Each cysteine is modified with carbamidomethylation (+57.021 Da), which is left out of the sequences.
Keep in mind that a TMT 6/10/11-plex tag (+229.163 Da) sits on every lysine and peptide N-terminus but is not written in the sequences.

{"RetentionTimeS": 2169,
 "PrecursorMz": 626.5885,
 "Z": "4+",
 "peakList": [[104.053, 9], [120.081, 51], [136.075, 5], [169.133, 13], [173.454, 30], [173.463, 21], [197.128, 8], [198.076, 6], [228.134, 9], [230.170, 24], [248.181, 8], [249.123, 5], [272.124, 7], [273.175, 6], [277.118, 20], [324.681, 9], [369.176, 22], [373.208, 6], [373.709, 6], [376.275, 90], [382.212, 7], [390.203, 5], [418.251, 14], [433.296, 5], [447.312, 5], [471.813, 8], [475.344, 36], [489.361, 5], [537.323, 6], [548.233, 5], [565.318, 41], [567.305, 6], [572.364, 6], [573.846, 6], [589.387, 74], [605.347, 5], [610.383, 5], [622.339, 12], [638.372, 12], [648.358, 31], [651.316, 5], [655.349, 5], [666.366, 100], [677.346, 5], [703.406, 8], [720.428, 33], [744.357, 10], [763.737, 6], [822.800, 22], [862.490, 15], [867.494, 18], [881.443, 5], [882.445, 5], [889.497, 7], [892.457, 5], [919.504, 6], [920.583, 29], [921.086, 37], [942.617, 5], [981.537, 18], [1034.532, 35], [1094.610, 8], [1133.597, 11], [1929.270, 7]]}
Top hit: TSFTPVGDVFELNFMNVK (prob. 99%)
Formula: C110[13C]8H181N23[15N]2O32S | Bond coverage: 14 of 17 | From protein: Dolichyl-diphosphooligosaccharide--protein glycosyltransferase subunit 2 (RPN2, P04844) | Residues: 323-340 | Taxon: Homo sapiens
Matched peaks:
- 104.053: M immonium
- 120.081: F immonium
- 169.133: internal-PV-28
- 197.128: internal-PV
- 228.134: internal-LN
- 230.170: tag ion
- 249.123: internal-FT
- 272.124: internal-VGD
- 277.118: internal-FE
- 369.176: internal-PVGD
- 376.275: y1
- 390.203: internal-FEL
- 418.251: b2
- 475.344: y2
- 537.323: a3
- 565.318: b3
- 572.364: y3-17
- 589.387: y3
- 638.372: a4
- 648.358: b4-18
- 666.366: b4
- 703.406: y4-17
- 720.428: y4
- 862.490: b6
- 867.494: y5
- 919.504: b7
- 981.537: y6
- 1034.532: b8
- 1094.610: y7
- 1133.597: b9

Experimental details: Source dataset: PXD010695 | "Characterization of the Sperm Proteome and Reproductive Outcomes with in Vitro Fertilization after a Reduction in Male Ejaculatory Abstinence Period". The sample is from Homo sapiens. Sample details: material: sperm from semen; clinical group: normal. The sample was digested using trypsin. Instrument and fragmentation method: Orbitrap Fusion, HCD.